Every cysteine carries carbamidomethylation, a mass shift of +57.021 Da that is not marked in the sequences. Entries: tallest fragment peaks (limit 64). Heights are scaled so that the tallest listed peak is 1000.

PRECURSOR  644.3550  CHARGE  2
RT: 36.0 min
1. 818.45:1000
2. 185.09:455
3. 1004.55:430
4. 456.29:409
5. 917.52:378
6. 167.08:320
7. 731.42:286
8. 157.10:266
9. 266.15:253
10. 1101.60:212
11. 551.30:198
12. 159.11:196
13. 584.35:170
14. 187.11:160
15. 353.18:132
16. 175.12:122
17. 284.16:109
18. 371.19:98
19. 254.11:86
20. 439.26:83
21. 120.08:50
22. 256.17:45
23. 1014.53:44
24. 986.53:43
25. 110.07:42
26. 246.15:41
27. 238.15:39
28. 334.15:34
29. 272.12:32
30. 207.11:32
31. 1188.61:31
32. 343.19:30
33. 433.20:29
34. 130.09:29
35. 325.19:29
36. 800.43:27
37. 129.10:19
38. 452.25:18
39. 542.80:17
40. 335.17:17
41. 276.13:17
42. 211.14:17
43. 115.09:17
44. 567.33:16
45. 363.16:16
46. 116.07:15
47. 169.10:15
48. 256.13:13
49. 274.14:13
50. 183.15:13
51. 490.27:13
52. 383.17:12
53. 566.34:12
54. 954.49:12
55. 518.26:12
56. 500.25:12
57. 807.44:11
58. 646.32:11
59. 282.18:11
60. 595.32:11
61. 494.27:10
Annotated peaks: y1 +R 175.12, y2 +A 246.15, y4 +PL 456.29, y5 +Q 584.35, y6 +F 731.42, y7 +S 818.45, y8 +V 917.52, y9 +S 1004.55, y10 +P 1101.60, y10(2+) 551.30, b2 +VS 187.11, b3 +P 284.16, b4 +S 371.19, y4-17 439.26, y5-17 567.33, y7-18 800.43, b2-18 169.10, b3-18 266.15, b4-18 353.18, b5-18 452.25, a2 159.11, a3 256.17, a4 343.19, internal SP-28 157.10, internal SP-18 167.08, internal PL-28 183.15, internal SP 185.09, internal PL 211.14, internal SPS-18 254.11, internal SVS-18 256.13, internal SPS 272.12, internal SVS 274.14, internal FQ 276.13, internal PLA 282.18, internal SFQ 363.16, internal PSVSF 518.26, internal PSVSFQ 646.32, imm F 120.08
Hits:
1) VSPSVSFQPLAR, probability 99%
Chemical formula: C58H94N16O17
Monoisotopic mass: 1286.6983 Da
Bonds covered: 9 of 11
Protein's organism: Homo sapiens
Observed mass: 1286.695 Da
Order taken from the database: V1-S2, P9-L10

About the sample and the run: The material is from Homo sapiens. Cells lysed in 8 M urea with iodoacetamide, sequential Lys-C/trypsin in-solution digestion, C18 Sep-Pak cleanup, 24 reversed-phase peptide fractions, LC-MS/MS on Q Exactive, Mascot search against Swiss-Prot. Acquired with HCD fragmentation.